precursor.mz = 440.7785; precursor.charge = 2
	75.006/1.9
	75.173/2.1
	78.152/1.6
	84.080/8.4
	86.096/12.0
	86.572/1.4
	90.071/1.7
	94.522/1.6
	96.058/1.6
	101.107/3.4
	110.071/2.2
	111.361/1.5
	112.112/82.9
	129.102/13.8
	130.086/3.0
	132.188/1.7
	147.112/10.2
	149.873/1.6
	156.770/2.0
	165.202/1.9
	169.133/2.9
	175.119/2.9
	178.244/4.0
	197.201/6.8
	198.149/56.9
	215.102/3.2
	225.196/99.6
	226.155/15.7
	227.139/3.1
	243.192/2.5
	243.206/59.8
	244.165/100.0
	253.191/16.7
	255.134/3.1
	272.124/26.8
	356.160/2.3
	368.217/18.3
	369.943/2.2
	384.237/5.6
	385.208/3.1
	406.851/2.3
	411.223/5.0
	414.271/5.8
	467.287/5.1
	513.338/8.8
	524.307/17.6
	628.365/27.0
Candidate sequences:
  (+26)-LIDVGLPK [90%]
Mods: an acetaldehyde adduct on the N-terminus
Calculated mass: 879.5430 Da
Error: -0.6 ppm
Share of listed intensity explained: 73%
Bond coverage: 6 of 7
Stretches of unproven order: L1-I2
Peak labels: 84.080 = imm K-NH3, 86.096 = imm L/I, 101.107 = imm K, 112.112 = a1, 129.102 = y1-H2O, 130.086 = y1-NH3, 147.112 = y1, 215.102 = internal DV, 225.196 = a2, 226.155 = y2-H2O, 227.139 = y2-NH3, 244.165 = y2, 253.191 = b2, 272.124 = internal DVG, 368.217 = b3, 385.208 = internal IDVG, 414.271 = y4, 467.287 = b4, 513.338 = y5, 524.307 = b5, 628.365 = y6

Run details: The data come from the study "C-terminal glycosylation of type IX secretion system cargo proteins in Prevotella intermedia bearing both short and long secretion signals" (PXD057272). The origin of the sample is Prevotella intermedia ATCC 25611 = DSM 20706. Conditions of this sample: strain: ATCC 25611; medium: brain-heart infusion and tryptic soy broth with hemin, vitamin K and cysteine; time: 24 h growth. Digestion enzyme: trypsin. Acquired on Orbitrap Fusion Lumos.